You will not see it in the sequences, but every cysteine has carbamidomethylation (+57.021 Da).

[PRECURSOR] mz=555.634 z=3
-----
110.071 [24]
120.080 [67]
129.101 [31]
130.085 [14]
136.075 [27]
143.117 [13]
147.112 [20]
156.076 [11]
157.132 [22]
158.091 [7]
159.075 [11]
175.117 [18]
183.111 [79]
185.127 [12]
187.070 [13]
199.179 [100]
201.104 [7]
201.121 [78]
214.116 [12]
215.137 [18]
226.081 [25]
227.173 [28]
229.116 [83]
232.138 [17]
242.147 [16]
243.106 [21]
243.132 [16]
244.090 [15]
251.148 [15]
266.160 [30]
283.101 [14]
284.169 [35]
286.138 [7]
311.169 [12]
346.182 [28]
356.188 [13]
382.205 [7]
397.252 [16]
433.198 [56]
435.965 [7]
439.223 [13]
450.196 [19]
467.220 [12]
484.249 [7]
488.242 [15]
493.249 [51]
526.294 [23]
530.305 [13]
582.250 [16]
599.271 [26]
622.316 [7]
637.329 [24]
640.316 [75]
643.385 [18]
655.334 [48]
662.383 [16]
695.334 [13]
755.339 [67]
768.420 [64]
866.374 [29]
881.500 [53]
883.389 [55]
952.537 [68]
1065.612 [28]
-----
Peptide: LDAGNQLALIEELHK via the M+1 peak
Match confidence: 0.90
Molecular formula: C73H122N20O24; Bonds covered: 10 of 14; From protein: Stalled ribosome sensor GCN1 (GCN1, Q92616); Taxon: Homo sapiens; Observed mass: 1663.880 Da (M+1 peak); Order not shown by the fragments: L1-D2, A3-Q6
Interpreted peaks:
- imm. H, 110.071
- y1-H2O, 129.101
- y1-NH3, 130.085
- y1, 147.112
- a2, 201.121
- b2, 229.116
- int. AGN, 243.106
- int. DAG, 244.090
- y2-H2O, 266.160
- y2, 284.169
- int. NQL, 356.188
- y3, 397.252
- y4, 526.294
- b6-NH3, 582.250
- b6, 599.271
- y5-H2O, 637.329
- y5, 655.334
- b7-NH3, 695.334
- y6, 768.420
- y7, 881.500
- y8, 952.537
- y9, 1065.612

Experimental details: The sample analysed here came from Homo sapiens. Enzyme used for proteolysis: trypsin. Fragmentation used: HCD.